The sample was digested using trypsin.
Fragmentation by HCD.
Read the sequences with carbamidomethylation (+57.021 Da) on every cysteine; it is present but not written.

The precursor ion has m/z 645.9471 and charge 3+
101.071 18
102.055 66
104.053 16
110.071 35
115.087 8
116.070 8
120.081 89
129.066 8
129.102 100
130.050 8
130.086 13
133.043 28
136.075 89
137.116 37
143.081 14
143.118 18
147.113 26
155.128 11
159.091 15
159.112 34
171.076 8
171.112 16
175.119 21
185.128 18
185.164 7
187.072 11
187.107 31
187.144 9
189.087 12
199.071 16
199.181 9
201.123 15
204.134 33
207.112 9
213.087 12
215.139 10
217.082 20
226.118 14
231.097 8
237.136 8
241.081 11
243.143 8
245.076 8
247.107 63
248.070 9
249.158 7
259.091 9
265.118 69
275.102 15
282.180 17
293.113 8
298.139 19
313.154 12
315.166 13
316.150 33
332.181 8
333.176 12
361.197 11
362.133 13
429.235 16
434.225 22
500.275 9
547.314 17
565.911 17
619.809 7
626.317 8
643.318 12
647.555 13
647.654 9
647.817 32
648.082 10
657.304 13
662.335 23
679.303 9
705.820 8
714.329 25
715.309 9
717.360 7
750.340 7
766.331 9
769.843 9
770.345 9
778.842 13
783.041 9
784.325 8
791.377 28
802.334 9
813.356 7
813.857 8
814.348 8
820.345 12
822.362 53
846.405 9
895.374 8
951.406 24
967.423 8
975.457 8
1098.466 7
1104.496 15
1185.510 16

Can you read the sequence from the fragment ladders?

The precursor is at m/z 645.9471, its charge is 3+, and its neutral mass is 1934.819 Da.

The y series is read from the C-terminus and starts from water plus a proton (19.018):
y1 147.113: +128.095 = K
y2 204.134: +57.021 = G
y3 333.176: +129.042 = E
y4 434.225: +101.049 = T
y5 547.314: +113.089 = L/I
y6 662.335: +115.021 = D
y7 791.377: +129.042 = E
y8 951.406: +160.029 = C(+57.02)
y9 1098.466: +147.060 = F
y10 1185.510: +87.044 = S
Mass difference, last y ion to MH+: 750.32 = a gap, left open

These steps get as far as <750.32>SFCEDLTEGK, leaving the gaps open. Leu and Ile weigh the same, so both are written L.

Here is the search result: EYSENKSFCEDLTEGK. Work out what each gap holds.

750.32: EYSENK, 750.318 by calculation
Total: 1934.820 Da calculated, 1934.819 Da from the precursor.

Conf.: 0.99
Fragment matches:
m/z 147.113: y1
m/z 204.134: y2
m/z 333.176: y3
m/z 434.225: y4
m/z 547.314: y5
m/z 662.335: y6
m/z 791.377: y7
m/z 951.406: y8
m/z 1098.466: y9
m/z 1185.510: y10
m/z 657.304: y11^2
m/z 714.329: y12^2
m/z 778.842: y13^2
m/z 822.362: y14^2
m/z 293.113: b2
m/z 802.334: b13^2
m/z 129.102: y1-18
m/z 130.086: y1-17
m/z 187.107: y2-17
m/z 315.166: y3-18
m/z 316.150: y3-17
m/z 705.820: y12-17^2
m/z 769.843: y13-18^2
m/z 813.356: y14-18^2
m/z 813.857: y14-17^2
m/z 275.102: b2-18
m/z 362.133: b3-18
m/z 820.345: b7-18
m/z 967.423: b8-18
m/z 102.055: a1
m/z 265.118: a2
m/z 187.072: int EG
m/z 187.144: int LT-28
m/z 189.087: int SE-28
m/z 199.071: int SE-18
m/z 213.087: int TE-18
m/z 215.139: int LT
m/z 217.082: int SE
m/z 231.097: int TE
m/z 243.143: int NK
m/z 245.076: int ED
m/z 120.081: imm. F
m/z 133.043: imm. C(cam)
m/z 136.075: imm. Y
m/z 770.345: y13-18^2 iso1